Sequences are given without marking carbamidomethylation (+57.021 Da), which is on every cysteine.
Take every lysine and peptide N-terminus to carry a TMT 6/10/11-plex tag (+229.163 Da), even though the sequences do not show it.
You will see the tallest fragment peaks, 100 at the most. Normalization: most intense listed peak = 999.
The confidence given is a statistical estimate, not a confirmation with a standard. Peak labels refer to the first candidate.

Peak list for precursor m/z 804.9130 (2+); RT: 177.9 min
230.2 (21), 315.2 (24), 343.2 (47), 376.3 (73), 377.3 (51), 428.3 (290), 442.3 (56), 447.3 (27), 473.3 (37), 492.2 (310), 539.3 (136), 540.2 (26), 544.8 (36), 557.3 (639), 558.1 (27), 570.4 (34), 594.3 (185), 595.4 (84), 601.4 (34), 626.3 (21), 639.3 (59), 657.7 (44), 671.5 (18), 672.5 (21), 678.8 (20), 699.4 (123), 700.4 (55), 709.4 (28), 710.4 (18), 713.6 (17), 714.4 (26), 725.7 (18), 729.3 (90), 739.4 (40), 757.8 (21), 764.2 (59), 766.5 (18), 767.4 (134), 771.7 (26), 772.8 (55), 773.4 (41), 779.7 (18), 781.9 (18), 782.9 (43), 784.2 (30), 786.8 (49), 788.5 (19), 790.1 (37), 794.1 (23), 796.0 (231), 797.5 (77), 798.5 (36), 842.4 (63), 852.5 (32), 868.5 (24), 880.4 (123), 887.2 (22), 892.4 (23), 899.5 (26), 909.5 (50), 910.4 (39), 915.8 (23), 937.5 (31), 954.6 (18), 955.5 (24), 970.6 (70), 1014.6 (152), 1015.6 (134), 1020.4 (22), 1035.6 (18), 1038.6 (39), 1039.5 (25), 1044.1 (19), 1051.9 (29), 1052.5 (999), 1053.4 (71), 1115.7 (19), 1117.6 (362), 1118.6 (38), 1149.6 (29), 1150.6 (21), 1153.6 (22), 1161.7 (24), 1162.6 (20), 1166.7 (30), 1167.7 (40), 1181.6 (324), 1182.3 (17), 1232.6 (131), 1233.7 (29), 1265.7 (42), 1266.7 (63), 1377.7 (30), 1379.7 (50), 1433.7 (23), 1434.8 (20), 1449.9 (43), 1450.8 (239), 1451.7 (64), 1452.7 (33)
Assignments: y4+ = 428.3 | y5+ +E = 557.3 | y7+ +GD = 729.3 | y8+ +I = 842.4 | y9+ +Q = 970.6 | y10+ +F = 1117.6 | y11+ +D = 1232.6 | b2+ +FD = 492.2 | b3+ +F = 639.3 | b4+ +Q = 767.4 | b5+ +I = 880.4 | b6+ +G = 937.5 | b7+ +D = 1052.5 | b8+ +E = 1181.6 | b10+ +PV = 1377.7 | b11+ +G = 1434.8 | y5-H2O+ = 539.3 | a4+ = 739.4 | a5+ = 852.5 | a6+ = 909.5 | a8+ = 1153.6 | p-H2O++ = 796.0 | y5-H2O+ 13C = 540.2 | y5+ 13C = 558.1 | b7+ 13C = 1053.4 | y10+ 13C = 1118.6 | y11+ 13C = 1233.7
Assignment: FDFQIGDEPVGR (near certain)
Matched intensity: 59% | Backbone bonds with an ion: 10 of 11 | From protein: Peptidyl-prolyl cis-trans isomerase B (Ppib, P24368) | Organism: Rattus norvegicus | Precursor neutral mass: 1607.811 Da | Specificity: one end was not made by the enzyme

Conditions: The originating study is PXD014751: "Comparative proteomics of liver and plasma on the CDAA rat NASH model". The sample is from Rattus norvegicus. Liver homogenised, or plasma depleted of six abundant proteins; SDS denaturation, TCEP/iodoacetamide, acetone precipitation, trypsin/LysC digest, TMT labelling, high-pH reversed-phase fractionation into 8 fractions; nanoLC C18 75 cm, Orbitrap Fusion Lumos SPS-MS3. Proteins were subjected to digestion with trypsin. Acquisition: CID on Orbitrap Fusion Lumos. Fragment masses are of low resolution, good to about 0.5 m/z.